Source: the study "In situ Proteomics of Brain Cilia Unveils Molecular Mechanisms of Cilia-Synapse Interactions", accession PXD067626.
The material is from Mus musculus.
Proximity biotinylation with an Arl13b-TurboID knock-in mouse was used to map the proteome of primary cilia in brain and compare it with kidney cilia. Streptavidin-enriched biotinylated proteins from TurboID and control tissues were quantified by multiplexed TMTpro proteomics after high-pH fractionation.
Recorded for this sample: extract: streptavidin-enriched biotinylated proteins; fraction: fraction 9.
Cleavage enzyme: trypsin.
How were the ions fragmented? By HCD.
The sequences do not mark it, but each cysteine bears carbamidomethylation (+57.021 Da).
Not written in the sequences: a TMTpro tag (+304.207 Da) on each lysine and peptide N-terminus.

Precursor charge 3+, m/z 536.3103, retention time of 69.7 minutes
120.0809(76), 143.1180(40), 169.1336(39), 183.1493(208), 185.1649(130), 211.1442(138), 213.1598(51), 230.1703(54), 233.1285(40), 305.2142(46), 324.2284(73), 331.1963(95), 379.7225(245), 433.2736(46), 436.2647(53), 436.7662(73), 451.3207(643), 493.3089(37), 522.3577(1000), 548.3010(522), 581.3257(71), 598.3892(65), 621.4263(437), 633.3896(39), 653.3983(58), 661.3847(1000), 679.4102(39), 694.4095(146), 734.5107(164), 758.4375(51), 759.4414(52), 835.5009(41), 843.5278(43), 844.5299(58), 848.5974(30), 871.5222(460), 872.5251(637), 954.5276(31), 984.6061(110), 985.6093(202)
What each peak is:
120.0809	imm F
305.2142	tag ion
451.3207	y1
522.3577	y2
581.3257	b2
653.3983	y3
694.4095	b3
954.5276	b5
Candidate: EFIPYMAK
Confidence: 0.98
Calculated monoisotopic mass: 1605.9086 Da; Mass error: +0.3 ppm; Share of listed intensity explained: 28%; Bonds covered: 5 of 7; From protein: UDP-glucose:glycoprotein glucosyltransferase 1 (Uggt1, Q6P5E4); Protein's organism: Mus musculus; Measured neutral mass: 1605.909 Da; Order taken from the database: E1-F2, P4-Y5